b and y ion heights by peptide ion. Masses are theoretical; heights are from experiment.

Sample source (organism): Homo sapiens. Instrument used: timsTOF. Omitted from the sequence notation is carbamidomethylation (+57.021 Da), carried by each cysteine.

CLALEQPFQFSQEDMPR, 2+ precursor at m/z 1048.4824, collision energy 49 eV
    458.243 100 = b4
    345.159 78 = b3
    647.282 53 = y5
    715.344 41 = b6
    587.286 40 = b5
    1284.568 40 = y10
    518.239 21 = y4
    862.372 8 = y7
    1509.679 8 = y12

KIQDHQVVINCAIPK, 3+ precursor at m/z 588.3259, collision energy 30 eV
    474.767 100 = b8 2+
    703.864 60 = b12 2+
    588.330 44 = b10 2+
    425.233 40 = b7 2+
    817.938 36 = y14 2+
    485.272 36 = b4
    948.526 34 = b8
    622.331 31 = b5
    357.250 29 = y3
    571.324 25 = y10 2+
    244.166 24 = y2
    815.444 23 = y7
    588.317 21 = y5
    375.698 21 = b6 2+
    1141.640 19 = y10
    1061.610 19 = b9
    668.346 16 = b11 2+
    750.389 16 = b6
    914.513 16 = y8
    1175.653 16 = b10
    639.853 14 = y11 2+
    702.360 11 = y6
    428.287 10 = y4
    849.458 7 = b7
    1013.581 3 = y9

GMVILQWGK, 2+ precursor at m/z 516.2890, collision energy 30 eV
    631.356 100 = y5
    843.509 82 = y7
    744.440 71 = y6
    401.222 60 = b4
    390.214 43 = y3